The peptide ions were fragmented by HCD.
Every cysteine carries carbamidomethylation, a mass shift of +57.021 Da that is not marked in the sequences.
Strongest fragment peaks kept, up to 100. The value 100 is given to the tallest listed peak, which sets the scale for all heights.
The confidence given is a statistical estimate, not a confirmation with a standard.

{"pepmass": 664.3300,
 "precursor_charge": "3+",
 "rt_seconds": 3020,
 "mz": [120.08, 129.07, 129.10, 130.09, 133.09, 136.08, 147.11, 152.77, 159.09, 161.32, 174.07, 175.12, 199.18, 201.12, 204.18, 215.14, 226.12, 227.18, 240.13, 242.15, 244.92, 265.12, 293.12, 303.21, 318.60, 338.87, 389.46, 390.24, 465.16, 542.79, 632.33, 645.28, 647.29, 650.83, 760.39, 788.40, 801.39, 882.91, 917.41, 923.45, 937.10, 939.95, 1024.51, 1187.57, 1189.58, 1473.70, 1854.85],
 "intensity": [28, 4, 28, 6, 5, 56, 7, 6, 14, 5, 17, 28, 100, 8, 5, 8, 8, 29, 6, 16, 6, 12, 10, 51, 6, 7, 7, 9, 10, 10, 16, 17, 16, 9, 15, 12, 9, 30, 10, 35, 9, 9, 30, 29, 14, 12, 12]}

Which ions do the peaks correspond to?
175.12 y1; 303.21 y2; 632.33 y5; 760.39 y6; 923.45 y7; 1024.51 y8; 1187.57 y9; 650.83 y10++; 801.39 y13++; 882.91 y14++; 227.18 b2; 390.24 b3; 199.18 a2; 265.12 internal YT; 293.12 internal YE; 465.16 internal YEGD; 136.08 imm Y

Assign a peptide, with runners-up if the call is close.
IIYEGDIYTYQDVDKR (very high)

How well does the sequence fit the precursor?
The error is -0.1 ppm, given a calculated m/z of 664.3301.

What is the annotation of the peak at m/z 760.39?
m/z 760.39 represents y6, namely the last 6 residues (QDVDKR), charge 1+.

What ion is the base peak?
m/z 199.18 is identified as a2, representing the first 2 residues (II), charge 1+, minus CO.